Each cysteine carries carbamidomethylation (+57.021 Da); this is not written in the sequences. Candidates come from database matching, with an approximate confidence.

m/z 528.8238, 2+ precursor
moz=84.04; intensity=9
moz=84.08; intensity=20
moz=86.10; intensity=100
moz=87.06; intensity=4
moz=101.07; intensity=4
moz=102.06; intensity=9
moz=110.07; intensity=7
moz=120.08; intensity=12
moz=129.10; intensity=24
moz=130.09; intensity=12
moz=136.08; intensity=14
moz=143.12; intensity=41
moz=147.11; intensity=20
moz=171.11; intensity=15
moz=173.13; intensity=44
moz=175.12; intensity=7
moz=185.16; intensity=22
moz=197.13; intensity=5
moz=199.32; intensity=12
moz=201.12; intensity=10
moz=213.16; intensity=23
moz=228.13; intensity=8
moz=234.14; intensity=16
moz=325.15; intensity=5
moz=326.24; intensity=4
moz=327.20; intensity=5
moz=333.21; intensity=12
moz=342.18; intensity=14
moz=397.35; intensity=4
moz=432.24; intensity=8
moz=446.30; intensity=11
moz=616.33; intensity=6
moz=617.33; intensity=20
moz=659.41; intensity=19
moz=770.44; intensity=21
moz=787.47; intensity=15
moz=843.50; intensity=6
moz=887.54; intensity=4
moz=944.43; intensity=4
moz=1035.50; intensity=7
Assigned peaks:
| m/z | ion |
|---|---|
| 84.04 | Q-NH3 immonium |
| 84.08 | K-NH3 immonium |
| 86.10 | L/I immonium |
| 87.06 | N immonium |
| 101.07 | Q immonium |
| 129.10 | y1-H2O+ |
| 130.09 | y1-NH3+ |
| 143.12 | a2+ |
| 147.11 | y1+ |
| 171.11 | b2+ |
| 185.16 | internal LV-CO |
| 213.16 | internal LV |
| 228.13 | internal VQ |
| 234.14 | y2+ |
| 327.20 | internal NVL |
| 333.21 | y3+ |
| 342.18 | internal VQN |
| 446.30 | y4+ |
| 659.41 | y6+ |
| 770.44 | y7-NH3+ |
| 787.47 | y7+ |
Best hit: GLVQNVLVSK
How sure: firm, 99%
Close rivals: none
PTMs: none
Formula: C47H85N13O14
Theoretical neutral mass: 1055.6339 Da
Mass error: -0.8 ppm
Explained intensity: 69%
Bonds covered: 7 of 9
From protein: 3bp-1 related rhogap (A0A3Q0KN60)
Position in protein: 40-49
Organism: Schistosoma mansoni
Neutral mass: 1055.633 Da

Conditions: Organism: Schistosoma mansoni. Recorded for this sample: material: esophageal fragment of adult worm; time: adult, 45 days after mouse infection. Protease: trypsin. Data were collected on Q Exactive HF.